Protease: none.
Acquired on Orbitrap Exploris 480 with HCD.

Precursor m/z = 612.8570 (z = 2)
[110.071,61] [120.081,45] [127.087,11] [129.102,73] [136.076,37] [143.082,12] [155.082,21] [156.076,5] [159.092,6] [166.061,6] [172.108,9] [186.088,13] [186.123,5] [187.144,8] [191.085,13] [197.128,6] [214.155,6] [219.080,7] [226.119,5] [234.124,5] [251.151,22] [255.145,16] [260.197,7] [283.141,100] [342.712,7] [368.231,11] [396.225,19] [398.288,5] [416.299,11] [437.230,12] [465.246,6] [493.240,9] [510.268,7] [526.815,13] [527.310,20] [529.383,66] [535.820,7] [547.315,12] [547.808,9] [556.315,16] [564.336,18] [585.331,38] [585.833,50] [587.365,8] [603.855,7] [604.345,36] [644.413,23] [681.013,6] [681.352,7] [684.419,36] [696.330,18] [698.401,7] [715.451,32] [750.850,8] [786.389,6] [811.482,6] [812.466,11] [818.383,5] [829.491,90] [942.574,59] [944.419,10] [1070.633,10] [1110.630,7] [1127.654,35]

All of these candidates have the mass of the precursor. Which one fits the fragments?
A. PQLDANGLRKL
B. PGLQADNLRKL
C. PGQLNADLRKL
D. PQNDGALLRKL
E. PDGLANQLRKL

C

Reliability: very strong
Explained peaks: 260.197 is y2; 416.299 is y3; 529.383 is y4; 644.413 is y5; 715.451 is y6; 829.491 is y7; 942.574 is y8; 1070.633 is y9; 535.820 is y9++; 1127.654 is y10; 564.336 is y10++; 155.082 is b2; 283.141 is b3; 396.225 is b4; 510.268 is b5; 696.330 is b7; 547.315 is b10++; 398.288 is y3-H2O; 811.482 is y7-H2O; 812.466 is y7-NH3; 526.815 is y9-H2O++; 527.310 is y9-NH3++; 1110.630 is y10-NH3; 493.240 is b5-NH3; 127.087 is a2; 255.145 is a3; 368.231 is a4; 603.855 is p-H2O++; 604.345 is p-NH3++; 186.088 is internal-GQ